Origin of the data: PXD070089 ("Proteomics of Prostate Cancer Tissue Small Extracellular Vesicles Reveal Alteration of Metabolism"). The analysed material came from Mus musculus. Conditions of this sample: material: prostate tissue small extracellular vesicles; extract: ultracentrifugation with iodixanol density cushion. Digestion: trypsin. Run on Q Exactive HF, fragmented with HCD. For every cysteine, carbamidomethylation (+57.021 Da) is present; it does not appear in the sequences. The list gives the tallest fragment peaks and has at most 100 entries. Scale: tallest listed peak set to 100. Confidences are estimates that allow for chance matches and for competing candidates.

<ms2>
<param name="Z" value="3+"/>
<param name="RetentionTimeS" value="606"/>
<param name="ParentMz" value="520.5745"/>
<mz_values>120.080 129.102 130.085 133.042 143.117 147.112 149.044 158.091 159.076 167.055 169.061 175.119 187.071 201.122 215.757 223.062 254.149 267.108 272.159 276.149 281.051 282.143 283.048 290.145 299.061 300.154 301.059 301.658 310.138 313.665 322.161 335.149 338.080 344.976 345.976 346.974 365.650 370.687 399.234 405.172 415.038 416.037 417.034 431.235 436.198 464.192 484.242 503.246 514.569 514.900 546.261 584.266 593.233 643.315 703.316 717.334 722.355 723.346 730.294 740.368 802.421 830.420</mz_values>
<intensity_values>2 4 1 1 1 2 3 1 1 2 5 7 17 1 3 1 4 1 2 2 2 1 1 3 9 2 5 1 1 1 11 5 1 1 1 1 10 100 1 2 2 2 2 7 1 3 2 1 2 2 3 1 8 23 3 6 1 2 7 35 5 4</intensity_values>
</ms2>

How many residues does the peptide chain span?
The peptide is 12 residues long.

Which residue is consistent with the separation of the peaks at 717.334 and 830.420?
The separation is 113.086, consistent with leucine or isoleucine (L/I) at residue mass 113.084.

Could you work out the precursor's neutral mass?
1558.702 Da [(m/z − 1.00728) × 3].

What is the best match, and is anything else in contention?
  RIETCGIHEECR [99%]

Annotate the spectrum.
365.650 y5(2+), 593.233 y4, 175.119 y1, 730.294 y5, 717.334 b6, 802.421 a7, 335.149 y2, 830.420 b7, 464.192 y3, 484.242 b8(2+), 514.900 parent-17(3+), 514.569 parent-18(3+), 133.042 immonium C(cam), 399.234 b3, 158.091 y1-17

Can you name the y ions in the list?
y1, y2, y3, y4 and y5.

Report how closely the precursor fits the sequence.
Theory gives m/z 520.5733; the error is then +2.3 ppm.

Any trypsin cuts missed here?
The peptide has 1, after R1.

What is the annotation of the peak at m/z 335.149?
It is y2 at m/z 335.149: the last 2 residues (CR), charge 1+.